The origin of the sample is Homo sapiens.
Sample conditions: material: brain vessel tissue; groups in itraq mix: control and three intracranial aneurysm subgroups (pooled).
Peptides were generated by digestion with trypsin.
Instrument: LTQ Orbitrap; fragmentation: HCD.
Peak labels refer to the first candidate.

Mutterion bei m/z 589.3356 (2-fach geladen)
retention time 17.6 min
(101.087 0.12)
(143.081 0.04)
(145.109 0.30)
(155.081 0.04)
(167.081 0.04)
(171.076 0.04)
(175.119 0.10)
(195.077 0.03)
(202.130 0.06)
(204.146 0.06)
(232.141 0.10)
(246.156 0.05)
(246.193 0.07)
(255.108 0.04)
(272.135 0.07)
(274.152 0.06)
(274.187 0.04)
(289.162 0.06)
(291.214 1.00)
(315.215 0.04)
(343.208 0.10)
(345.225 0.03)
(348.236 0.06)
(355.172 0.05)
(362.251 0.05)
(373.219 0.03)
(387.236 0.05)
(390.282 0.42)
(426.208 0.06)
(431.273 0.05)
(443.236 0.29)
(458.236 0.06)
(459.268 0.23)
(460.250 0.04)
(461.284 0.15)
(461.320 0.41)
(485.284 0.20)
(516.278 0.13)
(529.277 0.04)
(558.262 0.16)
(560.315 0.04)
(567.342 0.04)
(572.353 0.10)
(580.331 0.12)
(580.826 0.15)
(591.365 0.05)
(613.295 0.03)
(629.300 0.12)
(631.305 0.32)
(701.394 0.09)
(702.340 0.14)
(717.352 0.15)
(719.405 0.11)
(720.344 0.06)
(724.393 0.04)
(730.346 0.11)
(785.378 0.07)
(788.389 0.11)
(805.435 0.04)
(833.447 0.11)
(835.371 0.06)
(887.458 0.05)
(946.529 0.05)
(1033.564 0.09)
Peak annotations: y1 +K(itraq4) 291.214; y2 +V 390.282; y3 +A 461.320; y5 +EE 719.405; y6 +N 833.447; y7 +L 946.529; b1 +(itraq4)-S 232.141; b2 +L 345.225; b3 +N 459.268; b5 +EE 717.352; b6 +A 788.389; b7 +V 887.458; y1-NH3 274.187; y4-H2O 572.353; y5-H2O 701.394; a1 204.146; a3 431.273; parent-H2O++ 580.331; parent-NH3++ 580.826; cleaved tag 145.109
Interpretation: (itraq4)-SLNEEAVK(itraq4)
Reliability: confident
Other contenders: none
PTMs: an iTRAQ 4-plex tag on the N-terminus and an iTRAQ 4-plex tag on K8; Molecular formula: C45[13C]6H88N12[15N]2O17; Precursor error: -2.3 ppm; Intensity explained: 51%; Bonds covered: 6 of 7; From protein: Alpha-2-macroglobulin (A2M, P01023); Species: Homo sapiens; Stretches of unproven order: none